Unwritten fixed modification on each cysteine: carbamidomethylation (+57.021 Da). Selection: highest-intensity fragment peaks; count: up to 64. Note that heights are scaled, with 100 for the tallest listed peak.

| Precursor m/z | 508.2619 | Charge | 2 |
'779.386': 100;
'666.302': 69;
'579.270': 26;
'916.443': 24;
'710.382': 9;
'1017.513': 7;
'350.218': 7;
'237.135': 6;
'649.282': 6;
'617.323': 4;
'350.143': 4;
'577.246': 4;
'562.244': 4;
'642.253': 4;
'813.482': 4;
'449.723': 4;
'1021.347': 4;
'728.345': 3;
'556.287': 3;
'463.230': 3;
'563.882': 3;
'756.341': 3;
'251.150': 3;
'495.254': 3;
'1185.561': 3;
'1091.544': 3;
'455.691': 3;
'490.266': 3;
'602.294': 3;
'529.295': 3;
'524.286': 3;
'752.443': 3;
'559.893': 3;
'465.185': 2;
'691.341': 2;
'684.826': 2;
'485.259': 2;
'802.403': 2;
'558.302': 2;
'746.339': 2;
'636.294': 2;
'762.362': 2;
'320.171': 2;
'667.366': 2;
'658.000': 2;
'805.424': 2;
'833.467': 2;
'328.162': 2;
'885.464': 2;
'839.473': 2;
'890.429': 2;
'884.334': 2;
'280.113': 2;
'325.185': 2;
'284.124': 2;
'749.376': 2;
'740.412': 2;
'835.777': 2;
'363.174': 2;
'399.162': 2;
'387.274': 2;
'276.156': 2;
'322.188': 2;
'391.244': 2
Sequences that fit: {"VHLSPCFR": "very high"}
Precursor error: +2.3 ppm | Intensity explained: 64% | Cleavages seen: 5 of 7 | Specificity: one end was not made by the enzyme | Residues whose order the peaks leave open: P5-C6, F7-R8
Labelled peaks: 779.386 (y6) | 666.302 (y5) | 579.270 (y4) | 916.443 (y7) | 350.218 (b3) | 237.135 (b2) | 649.282 (y5-NH3) | 562.244 (y4-NH3) | 449.723 (y7-H2O 2+) | 251.150 (int. HL) | 762.362 (y6-NH3) | 322.188 (y2)

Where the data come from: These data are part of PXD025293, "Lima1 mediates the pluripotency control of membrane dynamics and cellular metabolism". The sample was obtained from Mus musculus. The protein sample was treated with trypsin for digestion. The peptides were measured on timsTOF Pro. The software merged each recognised isotope cluster into one peak at charge 1.